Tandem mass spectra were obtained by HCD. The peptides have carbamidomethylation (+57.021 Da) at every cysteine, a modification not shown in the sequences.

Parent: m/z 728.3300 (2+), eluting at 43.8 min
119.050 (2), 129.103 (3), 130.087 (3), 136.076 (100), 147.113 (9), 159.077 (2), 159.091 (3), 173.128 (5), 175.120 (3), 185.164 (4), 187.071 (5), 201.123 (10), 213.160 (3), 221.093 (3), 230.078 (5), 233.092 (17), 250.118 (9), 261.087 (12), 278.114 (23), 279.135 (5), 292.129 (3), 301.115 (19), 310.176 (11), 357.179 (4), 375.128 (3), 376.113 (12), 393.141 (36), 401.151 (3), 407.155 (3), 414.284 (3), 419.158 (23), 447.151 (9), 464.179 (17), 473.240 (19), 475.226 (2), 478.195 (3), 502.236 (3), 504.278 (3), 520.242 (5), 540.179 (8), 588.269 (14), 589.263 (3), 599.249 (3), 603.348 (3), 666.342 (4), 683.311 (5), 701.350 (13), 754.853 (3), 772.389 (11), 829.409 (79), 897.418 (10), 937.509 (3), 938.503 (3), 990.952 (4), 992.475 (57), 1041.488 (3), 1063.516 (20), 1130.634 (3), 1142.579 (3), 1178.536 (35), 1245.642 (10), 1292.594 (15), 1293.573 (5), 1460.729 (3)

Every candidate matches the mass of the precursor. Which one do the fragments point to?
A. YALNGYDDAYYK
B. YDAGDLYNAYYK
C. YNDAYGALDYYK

YNDAYGALDYYK, listed as C. Matched ions (b and y): 4 for A, 5 for B and 14 for C.

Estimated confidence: confident
Ion assignments: 147.113 -> y1; 310.176 -> y2; 473.240 -> y3; 588.269 -> y4; 701.350 -> y5; 772.389 -> y6; 829.409 -> y7; 992.475 -> y8; 1063.516 -> y9; 1178.536 -> y10; 1292.594 -> y11; 278.114 -> b2; 393.141 -> b3; 464.179 -> b4; 129.103 -> y1-H2O; 130.087 -> y1-NH3; 261.087 -> b2-NH3; 375.128 -> b3-H2O; 376.113 -> b3-NH3; 447.151 -> b4-NH3; 250.118 -> a2; 159.077 -> int(DA-CO); 187.071 -> int(DA); 221.093 -> int(YG); 230.078 -> int(ND); 292.129 -> int(AYG); 301.115 -> int(NDA); 357.179 -> int(GALD); 407.155 -> int(DAYG); 136.076 -> imm Y